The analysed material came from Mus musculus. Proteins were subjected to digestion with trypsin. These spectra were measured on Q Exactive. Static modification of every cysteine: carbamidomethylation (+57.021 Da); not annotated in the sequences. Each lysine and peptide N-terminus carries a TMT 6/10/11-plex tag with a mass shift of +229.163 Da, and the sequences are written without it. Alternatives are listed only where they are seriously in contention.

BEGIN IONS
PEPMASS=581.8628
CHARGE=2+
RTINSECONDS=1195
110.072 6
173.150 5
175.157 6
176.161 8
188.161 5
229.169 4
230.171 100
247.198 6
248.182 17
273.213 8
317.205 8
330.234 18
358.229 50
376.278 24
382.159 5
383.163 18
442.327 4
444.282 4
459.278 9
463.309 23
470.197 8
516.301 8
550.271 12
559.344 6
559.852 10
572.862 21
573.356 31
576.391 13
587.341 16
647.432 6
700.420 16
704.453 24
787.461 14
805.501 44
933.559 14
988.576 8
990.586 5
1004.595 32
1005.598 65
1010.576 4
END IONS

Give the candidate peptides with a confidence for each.
QTGALSK [high, 99%]

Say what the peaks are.
230.171 = whole tag; 330.234 = a1; 358.229 = b1; 376.278 = y1; 459.278 = b2; 463.309 = y2; 516.301 = b3; 559.344 = a4; 572.862 = p-H2O++; 573.356 = p-NH3++; 576.391 = y3; 587.341 = b4; 647.432 = y4; 700.420 = b5; 704.453 = y5; 787.461 = b6; 805.501 = y6

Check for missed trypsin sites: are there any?
None present.

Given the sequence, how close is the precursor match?
We calculate m/z 581.8634, so the error is -1.1 ppm.

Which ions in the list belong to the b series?
b1, b2, b3, b4, b5 and b6.

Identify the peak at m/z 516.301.
What appears at m/z 516.301 is b3, namely the first 3 residues (QTG), charge 1+.